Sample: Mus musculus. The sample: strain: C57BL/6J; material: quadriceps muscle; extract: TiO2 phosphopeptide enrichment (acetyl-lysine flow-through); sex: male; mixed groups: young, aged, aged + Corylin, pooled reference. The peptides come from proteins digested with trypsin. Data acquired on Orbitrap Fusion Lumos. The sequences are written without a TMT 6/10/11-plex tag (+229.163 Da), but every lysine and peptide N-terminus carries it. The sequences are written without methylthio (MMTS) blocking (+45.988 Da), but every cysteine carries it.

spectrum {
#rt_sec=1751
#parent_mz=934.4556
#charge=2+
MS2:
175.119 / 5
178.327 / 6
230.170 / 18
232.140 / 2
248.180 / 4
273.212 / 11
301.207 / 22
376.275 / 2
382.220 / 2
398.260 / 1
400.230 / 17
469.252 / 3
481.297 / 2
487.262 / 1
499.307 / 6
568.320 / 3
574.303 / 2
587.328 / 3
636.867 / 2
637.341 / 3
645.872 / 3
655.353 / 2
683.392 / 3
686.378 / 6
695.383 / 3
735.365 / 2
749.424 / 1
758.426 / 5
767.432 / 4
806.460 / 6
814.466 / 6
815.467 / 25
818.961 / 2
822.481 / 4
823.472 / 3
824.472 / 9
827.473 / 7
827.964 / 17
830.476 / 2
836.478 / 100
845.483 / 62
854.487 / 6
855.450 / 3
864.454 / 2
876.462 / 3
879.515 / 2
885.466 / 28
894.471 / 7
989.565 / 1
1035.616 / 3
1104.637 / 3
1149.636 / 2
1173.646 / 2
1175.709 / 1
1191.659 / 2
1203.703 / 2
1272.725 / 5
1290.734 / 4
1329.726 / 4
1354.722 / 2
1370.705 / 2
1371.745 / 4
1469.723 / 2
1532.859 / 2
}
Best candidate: APTPSPVRS[Phospho]VS[Phospho]PAGR (very likely)
Mods: phosphorylation on S9 and phosphorylation on S11; Elemental formula: C71[13C]4H129N22[15N]O28P2; Calculated monoisotopic mass: 1866.8957 Da; Explained intensity: 29%; Backbone bonds with an ion: 9 of 14; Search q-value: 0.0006; Protein match: Titin (Ttn, A2ASS6); Protein positions: 297-311; Protein's organism: Mus musculus; Precursor neutral mass: 1866.897 Da
Annotation:
ion	m/z
prec-98^2+	885.466
b(1)	301.207
tag ion	230.170
y(4)	400.230
a(1)	273.212
b(3)	499.307
y(1)	175.119
b(9)-98	1104.637
b(8)	1035.616
y(6)-98	568.320
y(5)-98	469.252
b(5)	683.392
y(4)-18	382.220
y(2)	232.140
y(14)-98^2+	735.365
b(10)-98	1203.703
b(11)-98	1370.705
y(14)-98	1469.723
b(3)-18	481.297
b(7)	879.515
b(2)	398.260